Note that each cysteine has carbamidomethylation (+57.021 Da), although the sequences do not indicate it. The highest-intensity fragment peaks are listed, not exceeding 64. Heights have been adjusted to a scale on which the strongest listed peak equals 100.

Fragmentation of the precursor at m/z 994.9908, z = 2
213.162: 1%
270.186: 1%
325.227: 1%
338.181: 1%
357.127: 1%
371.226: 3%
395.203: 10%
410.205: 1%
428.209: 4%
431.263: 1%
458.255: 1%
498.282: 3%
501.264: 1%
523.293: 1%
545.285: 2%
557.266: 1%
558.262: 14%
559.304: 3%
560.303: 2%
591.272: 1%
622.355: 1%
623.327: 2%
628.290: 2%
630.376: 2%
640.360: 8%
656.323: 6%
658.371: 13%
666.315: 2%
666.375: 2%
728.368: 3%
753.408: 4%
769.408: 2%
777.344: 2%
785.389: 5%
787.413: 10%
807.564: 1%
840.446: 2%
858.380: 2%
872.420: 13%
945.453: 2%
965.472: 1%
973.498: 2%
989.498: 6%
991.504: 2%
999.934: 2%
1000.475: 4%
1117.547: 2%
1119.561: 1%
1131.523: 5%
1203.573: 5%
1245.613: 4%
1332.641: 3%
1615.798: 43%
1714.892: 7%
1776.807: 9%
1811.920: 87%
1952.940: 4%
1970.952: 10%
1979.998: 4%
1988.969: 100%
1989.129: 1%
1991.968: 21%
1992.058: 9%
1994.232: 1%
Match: VIGTSTVEAMQSGAVYGYR
Probability: 99%
Modified residues: none | Chemical formula: C86H137N23O29S | Theoretical neutral mass: 1987.9673 Da | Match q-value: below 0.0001 | Protein: Type III pantothenate kinase (coaX, B2UQS1) | Location: 167-185 | Organism: Akkermansia muciniphila | Order not fixed by the main ion series: G3-T4, Y18-R19
Assignments: [(338.181, "y2"), (395.203, "y3"), (558.262, "y4"), (728.368, "y6"), (785.389, "y7"), (872.420, "y8"), (1000.475, "y9"), (1131.523, "y10"), (1776.807, "y17"), (945.453, "y18^2"), (213.162, "b2"), (371.226, "b4"), (458.255, "b5"), (559.304, "b6"), (658.371, "b7"), (787.413, "b8"), (989.498, "b10"), (1117.547, "b11"), (1332.641, "b14"), (557.266, "y10-H2O^2"), (640.360, "b7-H2O"), (769.408, "b8-H2O"), (840.446, "b9-H2O"), (630.376, "a7"), (1988.969, "parent"), (560.303, "b6 iso1")]

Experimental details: The analysed material came from Akkermansia muciniphila ATCC BAA-835. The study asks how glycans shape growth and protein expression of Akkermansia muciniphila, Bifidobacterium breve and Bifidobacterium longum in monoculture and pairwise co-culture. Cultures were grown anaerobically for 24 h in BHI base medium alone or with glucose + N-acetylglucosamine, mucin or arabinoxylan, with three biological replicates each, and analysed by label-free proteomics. Conditions of this sample: strain: ATCC BAA-835; treatment: monoculture; medium: BHI base medium; material: cell pellet; time: 24 h. The enzyme used for digestion was trypsin. The data come from timsTOF Pro.